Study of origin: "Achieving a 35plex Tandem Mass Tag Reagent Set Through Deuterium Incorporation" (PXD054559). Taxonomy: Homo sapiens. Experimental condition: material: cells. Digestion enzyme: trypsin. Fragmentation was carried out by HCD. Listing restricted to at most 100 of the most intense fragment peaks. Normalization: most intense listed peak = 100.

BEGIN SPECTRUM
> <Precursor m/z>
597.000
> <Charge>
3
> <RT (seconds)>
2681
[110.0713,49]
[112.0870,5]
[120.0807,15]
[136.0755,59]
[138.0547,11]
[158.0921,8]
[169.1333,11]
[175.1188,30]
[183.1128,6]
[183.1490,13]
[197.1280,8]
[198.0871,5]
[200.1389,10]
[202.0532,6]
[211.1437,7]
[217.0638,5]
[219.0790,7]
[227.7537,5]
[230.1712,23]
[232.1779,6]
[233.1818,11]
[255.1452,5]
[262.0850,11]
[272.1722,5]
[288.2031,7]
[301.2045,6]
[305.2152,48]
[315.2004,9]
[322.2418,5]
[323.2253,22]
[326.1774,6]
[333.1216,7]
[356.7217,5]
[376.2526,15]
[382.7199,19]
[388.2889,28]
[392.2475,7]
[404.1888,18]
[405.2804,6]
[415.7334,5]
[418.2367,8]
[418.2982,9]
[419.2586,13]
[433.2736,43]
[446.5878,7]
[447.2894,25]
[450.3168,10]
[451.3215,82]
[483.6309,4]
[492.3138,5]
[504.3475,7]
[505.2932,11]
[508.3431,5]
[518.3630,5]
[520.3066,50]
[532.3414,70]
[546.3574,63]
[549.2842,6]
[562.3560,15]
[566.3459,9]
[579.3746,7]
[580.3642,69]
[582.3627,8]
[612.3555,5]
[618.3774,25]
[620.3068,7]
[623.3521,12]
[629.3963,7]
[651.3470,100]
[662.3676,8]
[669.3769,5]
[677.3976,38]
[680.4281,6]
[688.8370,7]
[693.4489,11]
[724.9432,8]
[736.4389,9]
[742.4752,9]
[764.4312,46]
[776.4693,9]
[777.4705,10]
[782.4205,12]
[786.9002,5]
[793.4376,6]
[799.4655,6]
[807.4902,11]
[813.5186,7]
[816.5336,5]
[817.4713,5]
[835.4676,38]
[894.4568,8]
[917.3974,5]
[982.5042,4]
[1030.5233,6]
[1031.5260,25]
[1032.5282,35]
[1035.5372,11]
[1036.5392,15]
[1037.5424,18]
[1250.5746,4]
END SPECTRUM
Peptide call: [TMTpro]-SQMLAM[Oxidation]NIEK[TMTpro]
Confidence in the match: 99%
Intensity explained: 32%
Bonds covered: 9 of 9
Source protein: Eukaryotic translation initiation factor 3 subunit E (EIF3E, P60228)
Residues: 415-424
Precursor neutral mass: 1787.978 Da
Peak identities: 305.2152 = cleaved tag, 333.1216 = int. AM[Oxidation]N, 392.2475 = b1, 451.3215 = y1, 492.3138 = a2, 520.3066 = b2, 562.3560 = y2-H2O, 580.3642 = y2, 623.3521 = a3, 651.3470 = b3, 693.4489 = y3, 736.4389 = a4, 764.4312 = b4, 807.4902 = y4, 835.4676 = b5, 982.5042 = b6